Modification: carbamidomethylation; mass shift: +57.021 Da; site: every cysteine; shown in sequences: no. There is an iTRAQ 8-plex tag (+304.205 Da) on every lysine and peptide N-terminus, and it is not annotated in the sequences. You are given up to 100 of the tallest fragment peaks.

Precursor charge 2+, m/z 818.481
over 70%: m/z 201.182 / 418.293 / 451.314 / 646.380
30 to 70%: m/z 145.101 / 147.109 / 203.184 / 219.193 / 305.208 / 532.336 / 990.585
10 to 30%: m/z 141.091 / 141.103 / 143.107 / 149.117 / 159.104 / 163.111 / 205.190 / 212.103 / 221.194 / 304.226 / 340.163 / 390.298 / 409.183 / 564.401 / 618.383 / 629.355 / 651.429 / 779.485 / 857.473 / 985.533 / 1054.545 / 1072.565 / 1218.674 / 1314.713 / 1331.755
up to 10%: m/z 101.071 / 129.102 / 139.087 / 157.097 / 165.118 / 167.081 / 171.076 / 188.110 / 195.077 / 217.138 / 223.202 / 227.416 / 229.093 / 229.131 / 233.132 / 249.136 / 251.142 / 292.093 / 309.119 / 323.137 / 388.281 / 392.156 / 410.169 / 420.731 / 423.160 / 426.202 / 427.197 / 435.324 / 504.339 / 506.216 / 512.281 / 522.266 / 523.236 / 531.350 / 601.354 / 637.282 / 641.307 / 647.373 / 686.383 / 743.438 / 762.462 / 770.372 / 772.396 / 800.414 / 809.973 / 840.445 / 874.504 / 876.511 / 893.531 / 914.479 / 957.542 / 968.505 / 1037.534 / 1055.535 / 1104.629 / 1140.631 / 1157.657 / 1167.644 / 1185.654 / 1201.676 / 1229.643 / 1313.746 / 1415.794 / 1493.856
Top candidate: INNPNQSIK (prob. 99%)
Mods: only the fixed ones | Formula: C57[13C]14H122N20[15N]2O21 | Bonds covered: 8 of 8 | Observed mass: 1634.947 Da
Fragment ions: 451.314 -> y1 +K | 564.401 -> y2 +I | 651.429 -> y3 +S | 779.485 -> y4 +Q | 893.531 -> y5 +N | 990.585 -> y6 +P | 1104.629 -> y7 +N | 1218.674 -> y8 +N | 418.293 -> b1 +I | 532.336 -> b2 +N | 646.380 -> b3 +N | 743.438 -> b4 +P | 857.473 -> b5 +N | 985.533 -> b6 +Q | 1072.565 -> b7 +S | 1185.654 -> b8 +I | 762.462 -> y4-NH3 | 876.511 -> y5-NH3 | 629.355 -> b3-NH3 | 840.445 -> b5-NH3 | 968.505 -> b6-NH3 | 1054.545 -> b7-H2O | 1055.535 -> b7-NH3 | 1167.644 -> b8-H2O | 390.298 -> a1 | 504.339 -> a2 | 618.383 -> a3 | 957.542 -> a6 | 1157.657 -> a8 | 809.973 -> prec-NH3++ | 212.103 -> NP internal | 229.093 -> NN internal | 340.163 -> PNQ internal | 101.071 -> imm. Q

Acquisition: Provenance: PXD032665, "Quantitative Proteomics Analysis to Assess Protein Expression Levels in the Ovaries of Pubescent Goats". Organism: Capra hircus. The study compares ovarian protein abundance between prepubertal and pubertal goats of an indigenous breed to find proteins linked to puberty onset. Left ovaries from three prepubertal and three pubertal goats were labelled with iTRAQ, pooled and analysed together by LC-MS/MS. The digesting enzyme was trypsin. Measurements were performed with Q Exactive HF as the instrument.